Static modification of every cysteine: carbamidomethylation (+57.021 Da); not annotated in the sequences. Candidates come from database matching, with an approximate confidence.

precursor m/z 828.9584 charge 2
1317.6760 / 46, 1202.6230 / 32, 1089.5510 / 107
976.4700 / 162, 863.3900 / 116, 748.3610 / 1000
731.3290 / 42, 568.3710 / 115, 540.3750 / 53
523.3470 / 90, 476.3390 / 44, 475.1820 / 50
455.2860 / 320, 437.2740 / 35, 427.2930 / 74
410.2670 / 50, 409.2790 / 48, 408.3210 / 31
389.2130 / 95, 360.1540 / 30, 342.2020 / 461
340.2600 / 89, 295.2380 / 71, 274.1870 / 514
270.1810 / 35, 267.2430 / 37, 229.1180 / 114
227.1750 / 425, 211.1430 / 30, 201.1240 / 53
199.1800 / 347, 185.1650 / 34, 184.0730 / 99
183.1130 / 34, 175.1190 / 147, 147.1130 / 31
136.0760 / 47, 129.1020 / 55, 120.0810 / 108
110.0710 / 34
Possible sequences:
- LLLDLLLDPFDDVR (good, 90%)
Modified residues: none
Bond coverage: 10 of 13
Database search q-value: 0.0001
Source protein: Uncharacterized protein (NCU00372, Q7RYT7)
Protein's organism: Neurospora crassa
Observed mass: 1655.902 Da
Stretches of unproven order: P9-D11
Peak labels:
imm F: 120.08
y1: 175.12
a2: 199.18
int(LD-CO): 201.12
b2: 227.18
int(LD): 229.12
y2: 274.19
b3: 340.26
int(LLD): 342.20
int(DPF): 360.15
y3: 389.21
a4: 427.29
b4-H2O: 437.27
b4: 455.29
int(DPFD): 475.18
a5: 540.38
b5: 568.37
y6-NH3: 731.33
y6: 748.36
y7: 863.39
y8: 976.47
y9: 1089.55
y11: 1317.68

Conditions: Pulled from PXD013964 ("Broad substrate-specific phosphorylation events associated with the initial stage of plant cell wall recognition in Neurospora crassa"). Species of origin: Neurospora crassa. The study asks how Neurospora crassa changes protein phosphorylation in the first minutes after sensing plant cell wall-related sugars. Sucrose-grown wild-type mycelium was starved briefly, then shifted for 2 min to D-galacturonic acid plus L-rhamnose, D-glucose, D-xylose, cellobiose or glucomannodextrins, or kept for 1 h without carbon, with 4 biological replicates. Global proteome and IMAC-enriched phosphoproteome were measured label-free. Conditions of this sample: strain: FGSC 2489; genotype: wild type; medium: Vogel's salts, pre-grown on 2% sucrose; treatment: glucomannodextrins; dose: 2 mM; time: 2 minute. Peptides were produced with trypsin as the protease. Measured on Q Exactive.